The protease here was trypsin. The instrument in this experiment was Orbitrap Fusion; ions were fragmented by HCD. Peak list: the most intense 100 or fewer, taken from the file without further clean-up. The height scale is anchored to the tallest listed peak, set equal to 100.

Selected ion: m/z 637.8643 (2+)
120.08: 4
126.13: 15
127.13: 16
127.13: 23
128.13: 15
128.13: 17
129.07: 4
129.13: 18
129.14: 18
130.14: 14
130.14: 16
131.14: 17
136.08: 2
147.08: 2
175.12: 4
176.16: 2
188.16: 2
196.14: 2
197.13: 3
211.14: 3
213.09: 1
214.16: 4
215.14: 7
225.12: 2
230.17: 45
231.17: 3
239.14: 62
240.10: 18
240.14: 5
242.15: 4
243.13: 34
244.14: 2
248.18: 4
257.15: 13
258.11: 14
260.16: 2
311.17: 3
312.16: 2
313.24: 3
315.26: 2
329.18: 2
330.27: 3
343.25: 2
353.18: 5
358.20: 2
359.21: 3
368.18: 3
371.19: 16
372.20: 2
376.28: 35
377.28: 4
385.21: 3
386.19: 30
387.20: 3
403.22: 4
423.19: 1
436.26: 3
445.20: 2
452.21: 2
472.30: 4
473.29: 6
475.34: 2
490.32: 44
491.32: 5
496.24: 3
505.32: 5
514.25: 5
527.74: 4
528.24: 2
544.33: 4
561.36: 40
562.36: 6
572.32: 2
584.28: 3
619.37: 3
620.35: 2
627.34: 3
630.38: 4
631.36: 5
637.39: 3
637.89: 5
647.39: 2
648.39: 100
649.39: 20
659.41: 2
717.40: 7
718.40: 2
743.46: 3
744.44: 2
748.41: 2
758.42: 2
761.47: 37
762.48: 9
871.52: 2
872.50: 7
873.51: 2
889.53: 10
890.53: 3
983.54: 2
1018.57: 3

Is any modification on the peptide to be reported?
Yes, modified as follows: acetylation on the N-terminus and a TMT 6/10/11-plex tag on K9.

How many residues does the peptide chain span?
The peptide has 9 residues.

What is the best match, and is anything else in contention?
[+42.0106]-TLEQLSANK[+229.1629], near certain

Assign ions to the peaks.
[(648.39, "y4"), (239.14, "b2-H2O"), (230.17, "tag ion"), (490.32, "y2"), (561.36, "y3"), (761.47, "y5"), (376.28, "y1"), (243.13, "int(LE)"), (386.19, "b3"), (127.13, "reporter"), (649.39, "y4 isotope"), (129.13, "reporter"), (240.10, "int(EQ-H2O)"), (129.14, "reporter"), (128.13, "reporter"), (131.14, "reporter"), (127.13, "reporter"), (130.14, "reporter"), (371.19, "int(LEQ)"), (126.13, "reporter"), (128.13, "reporter"), (258.11, "int(EQ)"), (130.14, "reporter"), (257.15, "b2"), (889.53, "y6"), (762.48, "y5 isotope"), (872.50, "y6-NH3"), (215.14, "int(LE-CO)"), (562.36, "y3 isotope"), (473.29, "y2-NH3"), (353.18, "int(LEQ-H2O)"), (631.36, "y4-NH3"), (491.32, "y2 isotope"), (514.25, "b4"), (240.14, "b2-H2O isotope"), (214.16, "int(QL-CO)"), (630.38, "y4-H2O"), (242.15, "int(QL)"), (377.28, "y1 isotope"), (544.33, "y3-NH3"), (387.20, "b3 isotope"), (496.24, "b4-H2O"), (436.26, "y6-H2O(2+)"), (627.34, "b5"), (231.17, "tag ion isotope"), (890.53, "y6 isotope"), (743.46, "y5-H2O"), (368.18, "b3-H2O"), (311.17, "int(QLS-H2O)"), (1018.57, "y7"), (744.44, "y5-NH3"), (244.14, "int(LE) isotope"), (871.52, "y6-H2O"), (358.20, "a3"), (873.51, "y6-NH3 isotope"), (329.18, "int(QLS)"), (372.20, "int(LEQ) isotope"), (225.12, "int(LE-H2O)")]